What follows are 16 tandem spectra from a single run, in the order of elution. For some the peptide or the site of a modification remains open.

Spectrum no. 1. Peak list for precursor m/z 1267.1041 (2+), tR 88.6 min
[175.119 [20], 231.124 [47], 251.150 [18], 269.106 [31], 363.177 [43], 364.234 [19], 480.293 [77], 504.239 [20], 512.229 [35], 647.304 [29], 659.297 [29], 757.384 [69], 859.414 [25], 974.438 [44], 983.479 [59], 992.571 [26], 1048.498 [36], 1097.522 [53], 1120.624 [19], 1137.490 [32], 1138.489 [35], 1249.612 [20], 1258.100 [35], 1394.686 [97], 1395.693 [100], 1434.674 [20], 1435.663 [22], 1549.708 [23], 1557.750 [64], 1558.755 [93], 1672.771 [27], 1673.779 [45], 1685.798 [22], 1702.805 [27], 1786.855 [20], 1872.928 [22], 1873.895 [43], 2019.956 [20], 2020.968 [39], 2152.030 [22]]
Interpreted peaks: 175.119 [y1]; 269.106 [internal HM]; 363.177 [b3-H2O]; 512.229 [b4]; 659.297 [b5]; 757.384 [y6]; 859.414 [b7]; 974.438 [b8]; 983.479 [y8]; 1097.522 [y9]; 1394.686 [y12]; 1395.693 [y12 13C]; 1434.674 [b12]; 1557.750 [y13]; 1558.755 [y13 13C]; 1672.771 [y14]; 1673.779 [y14 13C]; 2019.956 [y17]; 2020.968 [y17 13C]
Peptide call: DKHMFSIDYPTVNPEPEENLR selected as M+2
Conf.: fairly confident, 90%
Protein's organism: Nematostella vectensis
Residues the ladder does not order: D1-M4, S6-I7, P10-V12, P14-E15, P16-L20

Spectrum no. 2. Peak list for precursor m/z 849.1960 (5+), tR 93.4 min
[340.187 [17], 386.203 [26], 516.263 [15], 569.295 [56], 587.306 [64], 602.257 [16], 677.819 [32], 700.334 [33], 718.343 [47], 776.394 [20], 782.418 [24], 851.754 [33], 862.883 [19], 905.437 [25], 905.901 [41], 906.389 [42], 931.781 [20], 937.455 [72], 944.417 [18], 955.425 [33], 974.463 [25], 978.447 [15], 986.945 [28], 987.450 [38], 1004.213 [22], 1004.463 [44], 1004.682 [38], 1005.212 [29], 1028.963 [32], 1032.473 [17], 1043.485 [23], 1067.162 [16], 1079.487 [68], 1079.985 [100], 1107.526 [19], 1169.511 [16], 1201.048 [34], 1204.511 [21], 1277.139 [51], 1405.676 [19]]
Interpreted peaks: none
Peptide call: unidentified

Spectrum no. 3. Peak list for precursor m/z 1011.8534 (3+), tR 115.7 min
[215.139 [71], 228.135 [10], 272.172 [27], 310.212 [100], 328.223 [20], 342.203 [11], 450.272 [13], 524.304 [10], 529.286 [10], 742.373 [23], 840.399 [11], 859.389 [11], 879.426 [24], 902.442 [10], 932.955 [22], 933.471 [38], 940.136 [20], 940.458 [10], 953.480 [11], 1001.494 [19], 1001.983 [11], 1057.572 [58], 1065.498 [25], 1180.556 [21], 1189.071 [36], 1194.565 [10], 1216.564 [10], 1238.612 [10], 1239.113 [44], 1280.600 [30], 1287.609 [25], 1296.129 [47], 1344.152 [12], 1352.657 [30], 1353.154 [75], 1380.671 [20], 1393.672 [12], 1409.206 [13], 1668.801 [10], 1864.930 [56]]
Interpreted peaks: 215.139 [b2]; 310.212 [b3-H2O]; 328.223 [b3]; 342.203 [internal ILD]; 450.272 [y4]; 742.373 [y6]; 879.426 [y7]; 932.955 [y16++]; 1001.494 [y17++]; 1065.498 [y9]; 1180.556 [y20-NH3++]; 1189.071 [y20++]; 1238.612 [y21++]; 1239.113 [y21++ 13C]; 1280.600 [y11]; 1287.609 [y22-NH3++]; 1296.129 [y22++]; 1344.152 [y23-NH3++]; 1352.657 [y23++]; 1353.154 [y23++ 13C]; 1393.672 [y12]; 1409.206 [y24++]; 1668.801 [y14]; 1864.930 [y16]
Peptide call: ITILDVNNFHPVFQLSQGEHYEGFVK selected as M+2
Conf.: confident, 99%
Residues the ladder does not order: I1-T2, N7-F9, P11-V12, F13-Q14, S16-Q17, G18-E19, Y21-E22, G23-K26

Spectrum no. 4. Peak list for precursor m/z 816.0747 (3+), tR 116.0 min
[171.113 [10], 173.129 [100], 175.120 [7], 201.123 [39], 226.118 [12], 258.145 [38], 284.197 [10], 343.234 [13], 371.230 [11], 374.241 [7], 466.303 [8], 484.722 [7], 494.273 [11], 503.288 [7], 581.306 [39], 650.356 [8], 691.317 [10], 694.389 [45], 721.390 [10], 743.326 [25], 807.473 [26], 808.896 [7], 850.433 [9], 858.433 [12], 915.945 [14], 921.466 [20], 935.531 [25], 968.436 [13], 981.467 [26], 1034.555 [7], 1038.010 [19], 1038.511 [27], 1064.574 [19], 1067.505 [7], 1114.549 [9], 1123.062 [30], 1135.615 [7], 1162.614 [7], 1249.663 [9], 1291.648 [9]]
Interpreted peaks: 171.113 [internal GL]; 173.129 [a2]; 201.123 [b2]; 258.145 [b3]; 284.197 [internal GLL]; 343.234 [a4]; 371.230 [b4]; 374.241 [y3]; 466.303 [b5-H2O]; 503.288 [y4]; 650.356 [y5]; 721.390 [y6]; 808.896 [y14++]; 850.433 [y7]; 858.433 [y15++]; 915.945 [y16++]; 921.466 [y8]; 981.467 [y17++]; 1034.555 [y9]; 1038.010 [y18++]; 1038.511 [y18++ 13C]; 1114.549 [y20-NH3++]; 1123.062 [y20++]; 1162.614 [y10]; 1291.648 [y11]
Peptide call: TVGLLMDVTSHEQIAEAFEQVK selected as M+1
Conf.: fairly confident, 90%
Residues the ladder does not order: T1-V2, T9-H11, Q20-K22

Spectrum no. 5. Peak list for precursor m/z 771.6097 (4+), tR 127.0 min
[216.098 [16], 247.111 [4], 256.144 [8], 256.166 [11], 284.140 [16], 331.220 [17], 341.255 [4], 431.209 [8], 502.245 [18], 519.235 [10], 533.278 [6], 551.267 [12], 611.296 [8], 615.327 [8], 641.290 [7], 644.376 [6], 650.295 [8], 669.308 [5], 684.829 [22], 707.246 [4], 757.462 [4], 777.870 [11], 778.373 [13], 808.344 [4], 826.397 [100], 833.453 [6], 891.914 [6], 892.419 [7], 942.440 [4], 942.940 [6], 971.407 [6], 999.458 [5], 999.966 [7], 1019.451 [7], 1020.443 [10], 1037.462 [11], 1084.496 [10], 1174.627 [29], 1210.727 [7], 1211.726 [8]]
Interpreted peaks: 216.098 [b2]; 256.144 [internal PW-CO]; 284.140 [internal PW]; 331.220 [y2]; 431.209 [internal PWF]; 502.245 [internal PWFA]; 519.235 [y8++]; 533.278 [y4]; 551.267 [y13+++]; 611.296 [y10++]; 615.327 [internal PWFAI]; 641.290 [b11-H2O++]; 650.295 [b11++]; 684.829 [y11++]; 707.246 [internal PYEDSD]; 777.870 [y12++]; 778.373 [y12++ 13C]; 808.344 [b7]; 826.397 [y13++]; 891.914 [y14++]; 892.419 [y14++ 13C]; 942.440 [y15++]; 942.940 [y15++ 13C]; 971.407 [b8]; 999.458 [y16++]; 999.966 [y16++ 13C]; 1019.451 [y8-H2O]; 1020.443 [y8-NH3]; 1037.462 [y8]; 1084.496 [b9]
Peptide call: SQDSFKDYLNTMPWFAIPYEDSDRR selected as M+2
Conf.: confident, 99%
Protein's organism: Nematostella vectensis
Residues the ladder does not order: S1-Q2, D3-D7, A16-I17, P18-D21, S22-D23

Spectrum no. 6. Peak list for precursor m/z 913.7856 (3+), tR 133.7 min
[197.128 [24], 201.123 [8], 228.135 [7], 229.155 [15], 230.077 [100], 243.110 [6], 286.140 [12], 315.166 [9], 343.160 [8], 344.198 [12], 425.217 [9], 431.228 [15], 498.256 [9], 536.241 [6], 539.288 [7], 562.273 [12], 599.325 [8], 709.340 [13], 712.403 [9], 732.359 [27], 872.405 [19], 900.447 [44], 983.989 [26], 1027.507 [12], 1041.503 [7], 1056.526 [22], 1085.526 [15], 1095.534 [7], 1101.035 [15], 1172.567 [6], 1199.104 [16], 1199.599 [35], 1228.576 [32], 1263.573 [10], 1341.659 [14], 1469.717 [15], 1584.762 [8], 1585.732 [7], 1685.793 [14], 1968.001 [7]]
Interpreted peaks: 197.128 [internal PV]; 230.077 [b2]; 286.140 [internal IGD]; 315.166 [a3]; 343.160 [b3]; 344.198 [internal PVF]; 425.217 [y3]; 431.228 [internal PVFS]; 498.256 [internal PAITD]; 539.288 [b5]; 562.273 [y4]; 709.340 [y5]; 872.405 [y6]; 983.989 [y18++]; 1027.507 [y19++]; 1056.526 [y8]; 1101.035 [y20++]; 1199.104 [y22++]; 1199.599 [y22++ 13C]; 1228.576 [y10]; 1341.659 [y11]; 1469.717 [y13]; 1685.793 [y15]
Peptide call: NN[Deamidated]IPVFSPAITDGAIGDAIYFHSYR
Conf.: tentative, 60%
Competing matches: N[Deamidated]NIPVFSPAITDGAIGDAIYFHSYR (doubtful, 35%)
These differ only in where the modification sits.
Protein's organism: Nematostella vectensis

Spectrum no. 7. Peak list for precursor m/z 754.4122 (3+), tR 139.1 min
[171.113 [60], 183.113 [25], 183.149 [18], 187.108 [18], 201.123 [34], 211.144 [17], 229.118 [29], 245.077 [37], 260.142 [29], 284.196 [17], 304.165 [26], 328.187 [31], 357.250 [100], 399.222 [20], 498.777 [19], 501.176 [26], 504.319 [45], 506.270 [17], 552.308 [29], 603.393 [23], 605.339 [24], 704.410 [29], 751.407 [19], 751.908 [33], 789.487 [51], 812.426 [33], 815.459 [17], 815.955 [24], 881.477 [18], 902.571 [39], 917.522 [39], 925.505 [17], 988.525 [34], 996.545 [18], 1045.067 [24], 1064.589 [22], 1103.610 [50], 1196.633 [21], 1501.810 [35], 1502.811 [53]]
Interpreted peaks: 498.777 [b9++]; 506.270 [y4]; 605.339 [y5]; 704.410 [y6]; 812.426 [b7]; 917.522 [y9]; 925.505 [b8]; 996.545 [b9]; 1064.589 [y10]; 1196.633 [b11]
Peptide call: RGEVLQEIAAEFGGVVVSFPR selected as M+1
Conf.: fairly confident, 90%
Protein's organism: Nematostella vectensis
Residues the ladder does not order: R1-E7, A10-E11, G13-V15, S18-R21

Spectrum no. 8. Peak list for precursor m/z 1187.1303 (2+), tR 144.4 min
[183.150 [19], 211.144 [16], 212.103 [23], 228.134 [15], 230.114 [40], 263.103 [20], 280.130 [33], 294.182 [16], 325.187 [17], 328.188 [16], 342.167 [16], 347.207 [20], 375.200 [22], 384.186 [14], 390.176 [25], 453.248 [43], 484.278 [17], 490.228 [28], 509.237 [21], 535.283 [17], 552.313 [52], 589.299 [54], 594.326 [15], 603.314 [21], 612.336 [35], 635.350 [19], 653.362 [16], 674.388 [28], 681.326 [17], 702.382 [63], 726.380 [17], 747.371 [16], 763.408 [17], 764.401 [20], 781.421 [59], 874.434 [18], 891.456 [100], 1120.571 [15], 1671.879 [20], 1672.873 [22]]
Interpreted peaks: 183.150 [internal IP-CO]; 211.144 [internal IP]; 212.103 [internal PN]; 228.134 [internal NL]; 230.114 [internal TQ]; 263.103 [y2-NH3]; 280.130 [y2]; 325.187 [internal IPN]; 328.188 [b3]; 390.176 [y3-H2O]; 453.248 [internal PNLQ]; 484.278 [internal PITAT]; 509.237 [y4]; 552.313 [internal PNLQV]; 589.299 [b6]; 612.336 [internal PITATQ]; 653.362 [internal PNLQVT]; 674.388 [a7]; 681.326 [y6]; 702.382 [b7]; 781.421 [b8-H2O]; 874.434 [y8-NH3]; 891.456 [y8]; 1120.571 [y10]; 1671.879 [y15]; 1672.873 [y15 13C]
Peptide call: VLDFGGIPNLQVTQPITATQNF
Conf.: fairly confident, 90%
Protein's organism: Nematostella vectensis
Residues the ladder does not order: V1-D3, F4-G6, P8-V12, T13-Q14, P15-I16, T17-A18, T19-Q20, N21-F22

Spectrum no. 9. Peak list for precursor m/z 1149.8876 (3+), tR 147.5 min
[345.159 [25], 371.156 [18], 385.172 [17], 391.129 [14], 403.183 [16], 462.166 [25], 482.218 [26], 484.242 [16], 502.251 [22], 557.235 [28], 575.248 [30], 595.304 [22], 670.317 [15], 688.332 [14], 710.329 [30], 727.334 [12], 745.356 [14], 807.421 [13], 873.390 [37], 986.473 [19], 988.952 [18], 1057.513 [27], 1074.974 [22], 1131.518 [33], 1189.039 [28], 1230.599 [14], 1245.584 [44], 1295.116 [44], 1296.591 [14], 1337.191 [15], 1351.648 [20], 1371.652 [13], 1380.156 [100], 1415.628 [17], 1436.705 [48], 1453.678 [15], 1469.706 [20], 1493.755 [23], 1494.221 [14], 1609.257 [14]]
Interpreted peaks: 345.159 [internal C[Carbamidomethyl]AL]; 391.129 [b3]; 462.166 [b4]; 557.235 [b5-H2O]; 575.248 [b5]; 670.317 [b6-H2O]; 688.332 [b6]; 727.334 [b7-H2O]; 745.356 [b7]; 807.421 [y7]; 988.952 [y16++]; 1074.974 [y18++]; 1131.518 [y19++]; 1189.039 [y20++]; 1245.584 [y21++]; 1295.116 [y22++]; 1351.648 [y23++]; 1371.652 [y24-NH3++]; 1380.156 [y24++]; 1436.705 [y25++]; 1469.706 [y12]
Peptide call: TEC[Carbamidomethyl]ALLGLVLDLGDTYQDYRDNNPESTFVK selected as M+1
Conf.: fairly confident, 90%
Protein's organism: Nematostella vectensis
Residues the ladder does not order: T1-C3, G13-D14, T15-D18, Y19-N23, P24-K30

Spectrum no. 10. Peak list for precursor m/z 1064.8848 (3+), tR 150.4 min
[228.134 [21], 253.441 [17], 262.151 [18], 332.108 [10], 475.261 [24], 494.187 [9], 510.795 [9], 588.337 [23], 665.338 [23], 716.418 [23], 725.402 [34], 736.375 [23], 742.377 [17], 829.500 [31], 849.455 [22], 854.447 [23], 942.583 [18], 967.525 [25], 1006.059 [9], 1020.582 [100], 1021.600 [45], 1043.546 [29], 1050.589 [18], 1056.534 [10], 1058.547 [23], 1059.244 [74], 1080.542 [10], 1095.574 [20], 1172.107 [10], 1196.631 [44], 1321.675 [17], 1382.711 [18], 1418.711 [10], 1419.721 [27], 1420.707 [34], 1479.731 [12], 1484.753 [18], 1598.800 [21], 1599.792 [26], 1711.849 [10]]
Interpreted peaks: 262.151 [y2]; 475.261 [y4]; 588.337 [y5]; 665.338 [b6]; 725.402 [y6]; 736.375 [b7]; 742.377 [y12++]; 849.455 [b8]; 854.447 [y7]; 967.525 [y8]; 1058.547 [p-NH3+++]; 1095.574 [y9]; 1196.631 [y10]; 1382.711 [y11]; 1598.800 [y13]; 1599.792 [y13 13C]; 1711.849 [y14]
Peptide call: VNLSHNAITELSSLIDTWTQLEHLNVSR selected as M+2
Conf.: fairly confident, 95%
Protein's organism: Nematostella vectensis
Residues the ladder does not order: V1-N6, T9-L14, N25-V26, S27-R28

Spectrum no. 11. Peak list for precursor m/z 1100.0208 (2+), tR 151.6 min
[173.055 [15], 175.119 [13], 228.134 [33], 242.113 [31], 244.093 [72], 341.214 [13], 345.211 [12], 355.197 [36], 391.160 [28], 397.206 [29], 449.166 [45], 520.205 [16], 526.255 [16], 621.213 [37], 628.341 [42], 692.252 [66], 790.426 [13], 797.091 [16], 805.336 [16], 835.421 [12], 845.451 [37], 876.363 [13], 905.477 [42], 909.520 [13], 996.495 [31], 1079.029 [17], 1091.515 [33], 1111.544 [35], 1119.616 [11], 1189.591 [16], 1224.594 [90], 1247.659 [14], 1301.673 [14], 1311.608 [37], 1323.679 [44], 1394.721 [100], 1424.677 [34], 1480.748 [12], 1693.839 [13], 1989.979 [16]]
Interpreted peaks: 173.055 [b1]; 228.134 [internal NL]; 244.093 [b2]; 391.160 [b3]; 397.206 [y3]; 449.166 [internal AFDD]; 526.255 [y4]; 621.213 [b5]; 692.252 [b6]; 805.336 [b7]; 876.363 [b8]; 996.495 [y8]; 1091.515 [p-NH3++]; 1111.544 [y9]; 1224.594 [y10]; 1323.679 [y11]; 1394.721 [y12]; 1693.839 [y15]
Peptide call: [Carbamyl]-EAFDDAIAVLDNLKDESYK
Conf.: fairly confident, 90%
Protein's organism: Nematostella vectensis
Residues the ladder does not order: N12-D15, S17-K19

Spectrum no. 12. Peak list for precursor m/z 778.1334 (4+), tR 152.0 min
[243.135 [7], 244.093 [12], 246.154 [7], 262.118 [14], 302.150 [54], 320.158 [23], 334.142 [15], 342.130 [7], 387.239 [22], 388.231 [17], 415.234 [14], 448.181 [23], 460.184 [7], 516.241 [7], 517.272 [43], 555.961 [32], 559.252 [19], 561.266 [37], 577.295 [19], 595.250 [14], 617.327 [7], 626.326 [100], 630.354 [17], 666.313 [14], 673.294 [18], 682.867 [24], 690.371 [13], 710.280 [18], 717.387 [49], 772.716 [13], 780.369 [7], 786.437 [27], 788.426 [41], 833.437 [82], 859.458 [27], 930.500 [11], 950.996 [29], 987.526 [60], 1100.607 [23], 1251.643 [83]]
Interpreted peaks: 246.154 [y2]; 342.130 [internal PED]; 388.231 [y4]; 460.184 [b4]; 517.272 [y5]; 559.252 [b5]; 630.354 [y6]; 673.294 [b6]; 717.387 [y7]; 788.426 [y8]; 859.458 [y9]; 930.500 [y10]; 987.526 [y11]; 1100.607 [y12]
Peptide call: GSEWVNPEDPN[Deamidated]IIAENELLGAAASIEAAAR selected as M+1
Conf.: tentative, 45%
Competing matches: GSEWVNPEDPNIIAEN[Deamidated]ELLGAAASIEAAAR selected as M+1 (tentative, 40%)
Protein's organism: Nematostella vectensis

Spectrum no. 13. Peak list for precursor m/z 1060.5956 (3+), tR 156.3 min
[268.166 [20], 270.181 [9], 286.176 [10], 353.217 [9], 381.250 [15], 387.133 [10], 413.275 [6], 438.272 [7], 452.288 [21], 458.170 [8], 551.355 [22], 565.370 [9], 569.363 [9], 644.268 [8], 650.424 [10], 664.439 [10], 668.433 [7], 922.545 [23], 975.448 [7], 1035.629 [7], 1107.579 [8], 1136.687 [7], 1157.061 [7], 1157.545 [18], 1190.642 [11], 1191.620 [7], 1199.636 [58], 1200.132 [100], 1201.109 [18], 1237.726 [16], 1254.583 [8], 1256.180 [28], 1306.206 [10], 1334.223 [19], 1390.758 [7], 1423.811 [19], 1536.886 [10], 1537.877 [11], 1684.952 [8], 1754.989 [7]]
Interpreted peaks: 268.166 [b3-H2O]; 270.181 [internal LGV]; 286.176 [b3]; 381.250 [b4-H2O]; 413.275 [internal VSIL]; 551.355 [b6-H2O]; 569.363 [b6]; 644.268 [internal PSGWTD]; 650.424 [b7-H2O]; 668.433 [b7]; 922.545 [y9]; 1035.629 [y10]; 1107.579 [y20++]; 1136.687 [y11]; 1199.636 [y22++]; 1200.132 [y22++ 13C]; 1237.726 [y12]; 1256.180 [y23++]; 1334.223 [y25++]; 1390.758 [y26++]; 1423.811 [y13]; 1536.886 [y14]; 1537.877 [y14 13C]; 1754.989 [y16]
Peptide call: VVSILGVLPSGWTDAFLWTTLPRPSPLGAK selected as M+1
Conf.: fairly confident, 90%
Protein's organism: Nematostella vectensis
Residues the ladder does not order: V1-S3, P9-S10, G11-D14, A15-F16, P22-K30

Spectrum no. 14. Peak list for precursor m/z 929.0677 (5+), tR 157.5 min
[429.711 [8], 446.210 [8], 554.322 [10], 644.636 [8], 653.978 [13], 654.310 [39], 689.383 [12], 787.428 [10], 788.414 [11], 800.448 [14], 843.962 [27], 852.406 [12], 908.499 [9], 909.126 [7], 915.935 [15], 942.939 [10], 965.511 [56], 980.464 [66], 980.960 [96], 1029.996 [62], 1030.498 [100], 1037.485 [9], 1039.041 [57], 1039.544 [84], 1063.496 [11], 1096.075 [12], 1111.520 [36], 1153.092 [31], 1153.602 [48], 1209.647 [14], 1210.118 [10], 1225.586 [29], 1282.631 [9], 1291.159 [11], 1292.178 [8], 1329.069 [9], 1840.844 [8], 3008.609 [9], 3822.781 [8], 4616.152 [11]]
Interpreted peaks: 429.711 [b7++]; 653.978 [b16+++]; 654.310 [b16+++ 13C]; 689.383 [y6]; 787.428 [y14++]; 843.962 [y15++]; 915.935 [b15++]; 965.511 [y17++]; 980.464 [b16++]; 980.960 [b16++ 13C]; 1029.996 [b17++]; 1030.498 [b17++ 13C]; 1039.041 [y18++]; 1039.544 [y18++ 13C]; 1111.520 [b18++]; 1153.092 [y20++]; 1153.602 [y20++ 13C]; 1209.647 [y21++]; 1225.586 [b20++]; 1291.159 [y22++]
Peptide call: VHHELNQFC[Carbamidomethyl]SVHTLQEVYIDLFDQIDENLKTALQSDLVK selected as M+2
Conf.: fairly confident, 90%
Protein's organism: Nematostella vectensis
Residues the ladder does not order: V1-Q7, F8-Q15, D23-Q24, D26-L33, Q34-K39

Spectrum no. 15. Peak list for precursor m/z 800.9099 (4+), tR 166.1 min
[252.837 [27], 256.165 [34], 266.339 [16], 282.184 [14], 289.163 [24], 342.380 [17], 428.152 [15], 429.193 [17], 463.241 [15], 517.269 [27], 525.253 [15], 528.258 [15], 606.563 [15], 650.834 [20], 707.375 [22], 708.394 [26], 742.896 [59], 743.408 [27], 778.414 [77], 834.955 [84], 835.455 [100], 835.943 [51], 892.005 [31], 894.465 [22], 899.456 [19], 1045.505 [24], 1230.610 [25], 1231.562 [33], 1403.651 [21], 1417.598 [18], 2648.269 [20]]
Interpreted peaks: 256.165 [internal LAA]; 650.834 [y12++]; 707.375 [y13++]; 742.896 [y14++]; 778.414 [y15++]; 834.955 [y16++]; 835.455 [y16++ 13C]; 899.456 [b8]; 1045.505 [y9]
Peptide call: LDIQQGMLGDC[Carbamidomethyl]WLLAAIAALTQHSALM[Oxidation]NK selected as M+2
Conf.: fairly confident, 90%
Protein's organism: Nematostella vectensis
Residues the ladder does not order: L1-L8, G9-L13, A18-L20, T21-K29

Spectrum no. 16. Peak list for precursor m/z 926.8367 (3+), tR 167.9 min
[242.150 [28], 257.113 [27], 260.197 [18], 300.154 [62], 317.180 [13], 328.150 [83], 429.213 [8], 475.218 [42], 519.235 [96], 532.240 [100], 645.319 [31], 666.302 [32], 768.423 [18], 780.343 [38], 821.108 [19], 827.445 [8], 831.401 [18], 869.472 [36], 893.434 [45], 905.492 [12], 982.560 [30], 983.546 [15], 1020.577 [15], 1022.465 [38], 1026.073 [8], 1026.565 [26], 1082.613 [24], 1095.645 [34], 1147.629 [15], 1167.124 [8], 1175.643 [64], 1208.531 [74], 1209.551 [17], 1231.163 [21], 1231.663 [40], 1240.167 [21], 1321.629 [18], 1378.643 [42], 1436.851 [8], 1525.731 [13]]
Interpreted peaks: 260.197 [y2]; 300.154 [b3]; 768.423 [y6]; 869.472 [y7]; 982.560 [y8]; 1026.073 [y17++]; 1082.613 [y18++]; 1095.645 [y9]; 1167.124 [y20-NH3++]; 1175.643 [y20++]; 1231.163 [y21-NH3++]; 1231.663 [y21-NH3++ 13C]; 1436.851 [y12]
Peptide call: DALQGEIEDLEKEVIILTHEIELK selected as M+1
Conf.: fairly confident, 85%
Protein's organism: Nematostella vectensis
Residues the ladder does not order: D1-L3, G5-E6, E8-K12, E13-I15, H19-E22, L23-K24

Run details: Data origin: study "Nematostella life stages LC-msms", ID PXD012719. The sample material stems from Nematostella vectensis. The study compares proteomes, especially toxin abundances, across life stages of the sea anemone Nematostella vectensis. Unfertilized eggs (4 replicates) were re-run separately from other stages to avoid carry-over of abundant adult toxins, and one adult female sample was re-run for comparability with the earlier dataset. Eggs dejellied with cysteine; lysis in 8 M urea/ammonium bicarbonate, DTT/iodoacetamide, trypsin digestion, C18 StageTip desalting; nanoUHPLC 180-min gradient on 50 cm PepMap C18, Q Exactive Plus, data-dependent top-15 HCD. Protease: trypsin. Fragmentation type: HCD.